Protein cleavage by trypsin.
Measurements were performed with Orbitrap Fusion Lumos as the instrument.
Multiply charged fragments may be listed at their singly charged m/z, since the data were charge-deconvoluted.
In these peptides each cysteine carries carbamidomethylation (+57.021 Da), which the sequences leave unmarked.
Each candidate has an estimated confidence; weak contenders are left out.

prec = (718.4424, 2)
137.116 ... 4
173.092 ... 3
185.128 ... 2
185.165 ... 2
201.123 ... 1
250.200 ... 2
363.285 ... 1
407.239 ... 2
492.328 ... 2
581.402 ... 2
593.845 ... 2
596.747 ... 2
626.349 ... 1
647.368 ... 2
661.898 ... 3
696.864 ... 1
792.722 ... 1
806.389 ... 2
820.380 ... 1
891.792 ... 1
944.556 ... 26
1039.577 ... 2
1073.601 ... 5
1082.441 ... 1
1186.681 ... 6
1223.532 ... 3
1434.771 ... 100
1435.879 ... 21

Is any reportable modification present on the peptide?
Affirmative: a heavy SILAC label on K2 and a heavy SILAC label on R12.

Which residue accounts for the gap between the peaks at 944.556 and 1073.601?
Taking the difference yields 129.045, in agreement with glutamate (E), residue mass 129.043.

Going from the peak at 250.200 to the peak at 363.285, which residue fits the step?
Delta = 113.085; match: leucine or isoleucine (L/I) (residue mass 113.084).

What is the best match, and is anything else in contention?
LK(+8)LEPHEGLLLR(+10)
Match confidence: 0.99
Next best: none close

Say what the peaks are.
185.128 [y1], 581.402 [y5], 944.556 [y8], 1073.601 [y9], 1186.681 [y10], 593.845 [y10++], 661.898 [y11++], 250.200 [b2], 363.285 [b3], 492.328 [b4], 1435.879 [prec]